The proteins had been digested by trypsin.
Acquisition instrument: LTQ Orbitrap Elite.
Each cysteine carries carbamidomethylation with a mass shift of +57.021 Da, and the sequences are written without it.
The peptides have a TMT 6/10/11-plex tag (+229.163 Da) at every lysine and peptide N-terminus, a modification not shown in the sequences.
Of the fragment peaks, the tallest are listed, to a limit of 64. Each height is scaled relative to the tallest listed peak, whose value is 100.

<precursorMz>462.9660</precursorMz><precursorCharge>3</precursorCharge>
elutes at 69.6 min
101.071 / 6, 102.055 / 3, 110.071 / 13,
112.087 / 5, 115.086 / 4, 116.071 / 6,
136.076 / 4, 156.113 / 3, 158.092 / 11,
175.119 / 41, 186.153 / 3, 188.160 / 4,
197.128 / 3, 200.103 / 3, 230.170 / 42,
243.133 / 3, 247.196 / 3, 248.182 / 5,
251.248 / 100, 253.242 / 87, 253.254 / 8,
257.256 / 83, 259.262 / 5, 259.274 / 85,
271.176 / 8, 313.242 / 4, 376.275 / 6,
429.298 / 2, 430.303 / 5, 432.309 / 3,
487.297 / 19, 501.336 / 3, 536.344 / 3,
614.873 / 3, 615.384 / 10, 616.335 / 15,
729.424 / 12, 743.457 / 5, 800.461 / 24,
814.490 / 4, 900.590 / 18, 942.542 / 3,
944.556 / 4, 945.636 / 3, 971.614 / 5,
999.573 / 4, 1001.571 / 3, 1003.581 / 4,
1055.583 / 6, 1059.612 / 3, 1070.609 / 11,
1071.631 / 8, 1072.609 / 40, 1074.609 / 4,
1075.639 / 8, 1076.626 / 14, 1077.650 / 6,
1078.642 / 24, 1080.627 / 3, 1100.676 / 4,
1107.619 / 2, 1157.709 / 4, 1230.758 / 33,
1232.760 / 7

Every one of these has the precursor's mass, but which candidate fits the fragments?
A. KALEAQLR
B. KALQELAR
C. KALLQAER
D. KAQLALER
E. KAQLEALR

Selected: A, KALEAQLR. Matched b and y ions stand at 6 for A, 4 for B, 4 for C, 3 for D and 3 for E.

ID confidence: 99%
Peak labels: y1 = 175.119 | y4 = 487.297 | y5 = 616.335 | y6 = 729.424 | y7 = 800.461 | b4 = 900.590 | y1-17 = 158.092 | y2-17 = 271.176 | Imm-Q = 101.071 | Imm-E = 102.055 | Imm-R-17 = 112.087 | intact tag = 230.170